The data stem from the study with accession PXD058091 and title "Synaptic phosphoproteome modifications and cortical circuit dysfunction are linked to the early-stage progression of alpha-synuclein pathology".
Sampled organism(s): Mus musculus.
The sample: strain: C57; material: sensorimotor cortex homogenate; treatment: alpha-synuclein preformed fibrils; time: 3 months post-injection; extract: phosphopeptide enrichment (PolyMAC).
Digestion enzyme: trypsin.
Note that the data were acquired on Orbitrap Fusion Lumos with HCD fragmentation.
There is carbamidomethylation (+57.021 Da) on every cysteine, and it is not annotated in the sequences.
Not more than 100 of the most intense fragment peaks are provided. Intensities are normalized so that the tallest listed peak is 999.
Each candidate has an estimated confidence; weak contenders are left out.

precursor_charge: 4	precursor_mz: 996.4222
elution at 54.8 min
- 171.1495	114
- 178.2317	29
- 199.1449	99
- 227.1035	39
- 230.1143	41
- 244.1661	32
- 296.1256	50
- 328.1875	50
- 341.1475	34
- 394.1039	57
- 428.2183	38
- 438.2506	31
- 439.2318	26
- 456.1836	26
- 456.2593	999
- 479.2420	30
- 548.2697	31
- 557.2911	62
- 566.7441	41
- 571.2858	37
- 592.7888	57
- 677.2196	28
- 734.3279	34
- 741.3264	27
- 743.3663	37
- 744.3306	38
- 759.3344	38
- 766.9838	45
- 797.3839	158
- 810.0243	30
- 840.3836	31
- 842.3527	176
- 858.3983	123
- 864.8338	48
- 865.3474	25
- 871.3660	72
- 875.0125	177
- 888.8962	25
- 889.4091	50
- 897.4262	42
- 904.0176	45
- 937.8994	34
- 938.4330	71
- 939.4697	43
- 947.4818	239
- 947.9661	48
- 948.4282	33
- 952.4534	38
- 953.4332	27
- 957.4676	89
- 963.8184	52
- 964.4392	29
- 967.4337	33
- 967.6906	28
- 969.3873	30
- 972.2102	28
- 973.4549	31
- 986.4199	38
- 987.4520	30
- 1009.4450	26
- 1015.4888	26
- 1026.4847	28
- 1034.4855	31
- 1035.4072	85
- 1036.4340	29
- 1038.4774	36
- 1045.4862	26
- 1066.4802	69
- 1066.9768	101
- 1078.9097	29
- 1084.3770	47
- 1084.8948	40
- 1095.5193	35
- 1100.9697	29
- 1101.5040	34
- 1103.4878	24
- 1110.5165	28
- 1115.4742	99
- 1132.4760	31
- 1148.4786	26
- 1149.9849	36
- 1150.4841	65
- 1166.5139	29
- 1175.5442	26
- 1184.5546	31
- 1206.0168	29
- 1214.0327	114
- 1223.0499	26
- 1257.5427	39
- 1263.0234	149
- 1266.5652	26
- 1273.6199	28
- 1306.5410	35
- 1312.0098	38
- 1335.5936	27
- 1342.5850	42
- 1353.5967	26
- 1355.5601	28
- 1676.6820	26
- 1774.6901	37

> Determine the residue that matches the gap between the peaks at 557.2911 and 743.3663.
The gap amounts to 186.0752; the matching residue is tryptophan (W) at residue mass 186.0793.

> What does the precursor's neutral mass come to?
3981.660 Da = 4 × (m/z − 1.00728).

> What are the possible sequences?
VVETQWDVSSAASPES[Phospho]PEECARPEEPAS[Phospho]PEDPPSR (0.98)

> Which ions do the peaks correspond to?
171.1495: a2; 199.1449: b2; 227.1035: internal PE; 230.1143: internal TQ; 328.1875: b3; 394.1039: internal PES[Phospho]; 438.2506: y4-H2O; 439.2318: y4-NH3; 456.2593: y4; 557.2911: b5; 566.7441: y10²⁺; 571.2858: y5; 677.2196: internal PAS[Phospho]PED; 743.3663: b6; 797.3839: y7; 840.3836: b7-H2O; 858.3983: b7; 875.0125: y22³⁺; 888.8962: y16-H3PO4²⁺; 904.0176: y23³⁺; 937.8994: y16²⁺; 939.4697: b8-H2O; 953.4332: y17-H3PO4²⁺; 957.4676: b8; 1026.4847: b9-H2O; 1034.4855: y10-H3PO4; 1035.4072: y9; 1066.4802: y19-H3PO4²⁺; 1066.9768: y19-H3PO4²⁺ iso1; 1115.4742: y19²⁺; 1132.4760: y10; 1149.9849: y20-H3PO4²⁺; 1150.4841: y20-H3PO4²⁺ iso1; 1184.5546: b11-H2O; 1263.0234: y22-H3PO4²⁺; 1273.6199: b12; 1306.5410: y23-H3PO4²⁺; 1312.0098: y22²⁺

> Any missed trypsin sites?
None present.

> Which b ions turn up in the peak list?
b2, b3, b5, b6, b7, b8 and b12.